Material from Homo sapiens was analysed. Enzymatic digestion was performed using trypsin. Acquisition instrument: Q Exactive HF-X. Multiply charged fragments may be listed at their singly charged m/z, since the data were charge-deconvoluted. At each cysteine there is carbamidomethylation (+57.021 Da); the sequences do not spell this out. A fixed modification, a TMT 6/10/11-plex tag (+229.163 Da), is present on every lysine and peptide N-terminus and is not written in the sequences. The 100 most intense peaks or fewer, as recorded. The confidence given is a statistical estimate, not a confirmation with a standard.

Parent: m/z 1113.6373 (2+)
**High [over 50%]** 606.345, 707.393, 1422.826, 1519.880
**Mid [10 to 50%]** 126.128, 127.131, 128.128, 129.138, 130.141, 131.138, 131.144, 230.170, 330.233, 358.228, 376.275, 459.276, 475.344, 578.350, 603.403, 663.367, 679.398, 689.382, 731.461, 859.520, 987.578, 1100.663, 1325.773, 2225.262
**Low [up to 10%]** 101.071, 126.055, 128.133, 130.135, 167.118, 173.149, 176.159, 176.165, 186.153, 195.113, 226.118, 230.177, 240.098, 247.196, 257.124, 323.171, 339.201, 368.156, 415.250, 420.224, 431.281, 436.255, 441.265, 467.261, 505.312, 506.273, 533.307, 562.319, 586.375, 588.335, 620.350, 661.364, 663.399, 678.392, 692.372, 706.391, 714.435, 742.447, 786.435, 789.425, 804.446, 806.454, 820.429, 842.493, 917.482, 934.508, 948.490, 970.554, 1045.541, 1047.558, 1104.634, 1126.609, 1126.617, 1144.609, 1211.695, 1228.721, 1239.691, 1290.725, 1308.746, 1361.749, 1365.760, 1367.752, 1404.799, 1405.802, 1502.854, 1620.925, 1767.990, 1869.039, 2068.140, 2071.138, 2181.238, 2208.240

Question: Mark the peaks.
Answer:
101.071 → imm(Q)
126.128 → reporter ion
127.131 → reporter ion
128.128 → reporter ion
128.133 → reporter ion
129.138 → reporter ion
130.135 → reporter ion
130.141 → reporter ion
131.138 → reporter ion
131.144 → reporter ion
167.118 → internal PP-CO
195.113 → internal PP
226.118 → internal PQ
230.170 → whole tag
257.124 → internal QQ
323.171 → internal PPQ
330.233 → a1
339.201 → internal PQL
358.228 → b1
376.275 → y1
420.224 → internal PPPQ
431.281 → a2
436.255 → internal PPQL
441.265 → b2-H2O
459.276 → b2
467.261 → internal PQLQ
475.344 → y2
533.307 → internal PPPQL
578.350 → a3
586.375 → y3-NH3
588.335 → b3-H2O
603.403 → y3
606.345 → b3
661.364 → internal PPPQLQ
679.398 → a4
689.382 → b4-H2O
692.372 → internal PPQLQQ
707.393 → b4
714.435 → y4-NH3
731.461 → y4
786.435 → b5-H2O
804.446 → b5
842.493 → y5-NH3
859.520 → y5
970.554 → y6-NH3
987.578 → y6
1100.663 → y7
1104.634 → parent-H2O²⁺
1126.609 → b8
1211.695 → y8-NH3
1228.721 → y8
1239.691 → b9
1308.746 → y9-NH3
1325.773 → y9
1367.752 → b10
1422.826 → y10
1502.854 → y11-NH3
1519.880 → y11
1620.925 → y12
1767.990 → y13
1869.039 → y14

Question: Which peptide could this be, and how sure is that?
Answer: QTFTPPPQLQQQQVK
Confidence: near certain

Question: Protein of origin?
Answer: Small proline-rich protein 3 (SPRR3, Q9UBC9), residues 8 to 22.

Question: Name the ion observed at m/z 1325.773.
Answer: The ion observed at m/z 1325.773 is y9. It represents the last 9 residues (PQLQQQQVK), charge 1+.